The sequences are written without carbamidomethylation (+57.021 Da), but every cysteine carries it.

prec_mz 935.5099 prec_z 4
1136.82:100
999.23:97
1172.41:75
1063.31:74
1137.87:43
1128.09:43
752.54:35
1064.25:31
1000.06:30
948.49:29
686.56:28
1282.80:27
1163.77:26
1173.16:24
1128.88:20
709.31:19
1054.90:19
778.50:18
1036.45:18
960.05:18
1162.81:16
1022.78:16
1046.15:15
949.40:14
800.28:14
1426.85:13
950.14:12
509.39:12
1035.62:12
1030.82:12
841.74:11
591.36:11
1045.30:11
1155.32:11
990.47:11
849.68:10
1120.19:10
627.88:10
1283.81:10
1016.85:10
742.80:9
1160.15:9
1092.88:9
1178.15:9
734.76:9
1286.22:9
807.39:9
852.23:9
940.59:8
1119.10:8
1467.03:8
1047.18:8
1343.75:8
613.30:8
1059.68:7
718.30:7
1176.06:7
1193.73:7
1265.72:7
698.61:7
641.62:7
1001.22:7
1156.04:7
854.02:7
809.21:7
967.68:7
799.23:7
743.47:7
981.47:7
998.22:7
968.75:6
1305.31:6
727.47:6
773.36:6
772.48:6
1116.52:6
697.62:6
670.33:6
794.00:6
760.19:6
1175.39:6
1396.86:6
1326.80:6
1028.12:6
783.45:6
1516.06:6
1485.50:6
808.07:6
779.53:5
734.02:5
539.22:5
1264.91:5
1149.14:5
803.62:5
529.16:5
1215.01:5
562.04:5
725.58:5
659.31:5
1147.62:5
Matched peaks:
m/z 686.56: y14(2+)
m/z 778.50: y16(2+)
m/z 948.49: y19(2+)
m/z 999.23: y20(2+)
m/z 1063.31: y21(2+)
m/z 709.31: y21(3+)
m/z 1136.82: y22(2+)
m/z 1172.41: y23(2+)
m/z 1286.22: y25(2+)
m/z 1343.75: y26(2+)
m/z 940.59: b8
m/z 1396.86: b12
m/z 1092.88: b19(2+)
m/z 1128.09: b20(2+)
m/z 1426.85: b26(2+)
m/z 727.47: y7-H2O
m/z 1035.62: b9-H2O
m/z 1265.72: b11-H2O
m/z 1119.10: b20-H2O(2+)
m/z 1036.45: b18(2+) or b9-NH3
First choice: RIEEIVTVIDDIAFQTNLLALNAAVEAARAGEQGK
Probability: 0.65
Other possibilities: KIEEIINVIDDIAFQTNLLALNAAVEAARAGEQGK at M+1 - 0.30
Precursor neutral mass: 3738.010 Da

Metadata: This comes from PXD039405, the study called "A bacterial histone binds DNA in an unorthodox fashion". Sample details: organism: Bdellovibrio bacteriovorus; material: cells; extract: sucrose gradient top fraction (soluble cytosolic proteins); method: LTQ Orbitrap Velos, CID, 120 min stepped gradient. The proteins underwent trypsin digestion. How were the ions fragmented? By CID. Fragment masses are of low resolution, good to about 0.5 m/z.